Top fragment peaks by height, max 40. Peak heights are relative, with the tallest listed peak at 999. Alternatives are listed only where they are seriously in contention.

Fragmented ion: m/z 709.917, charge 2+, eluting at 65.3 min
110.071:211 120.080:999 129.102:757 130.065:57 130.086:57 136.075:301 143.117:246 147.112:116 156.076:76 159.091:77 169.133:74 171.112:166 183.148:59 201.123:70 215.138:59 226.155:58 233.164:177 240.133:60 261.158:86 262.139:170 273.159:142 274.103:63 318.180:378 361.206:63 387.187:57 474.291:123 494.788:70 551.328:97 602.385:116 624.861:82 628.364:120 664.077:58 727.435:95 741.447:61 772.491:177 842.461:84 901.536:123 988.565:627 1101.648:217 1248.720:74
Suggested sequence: GLFLSEGLKLVDK, probability 99%
Mods: none
Monoisotopic mass: 1417.8181 Da
Cleavages seen: 10 of 12
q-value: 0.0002
Taxon: Homo sapiens
Observed mass: 1417.819 Da
Identified fragments:
110.071 211 ?
120.080 999 imm. F
129.102 757 y1-H2O
130.065 57 ?
130.086 57 y1-NH3
136.075 301 ?
143.117 246 a2
147.112 116 y1
156.076 76 ?
159.091 77 ?
169.133 74 ?
171.112 166 b2
183.148 59 ?
201.123 70 internal LS
215.138 59 ?
226.155 58 ?
233.164 177 internal LF-CO
240.133 60 ?
261.158 86 internal LF
262.139 170 y2
273.159 142 ?
274.103 63 internal SEG
318.180 378 b3
361.206 63 y3
387.187 57 internal LSEG
474.291 123 y4
494.788 70 y9++
551.328 97 y10++
602.385 116 y5
624.861 82 y11++
628.364 120 ?
664.077 58 ?
727.435 95 ?
741.447 61 ?
772.491 177 y7
842.461 84 ?
901.536 123 y8
988.565 627 y9
1101.648 217 y10
1248.720 74 y11

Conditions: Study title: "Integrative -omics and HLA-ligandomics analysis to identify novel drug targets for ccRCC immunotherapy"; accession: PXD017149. Species sampled: Homo sapiens. Recorded for this sample: material: tumor tissue; clinical group: clear cell renal cell carcinoma; extract: HLA class II peptides (Tü39 and L243 immunoprecipitation). No protease was used to prepare these peptides. Precursors were fragmented using HCD; instrument: LTQ Orbitrap.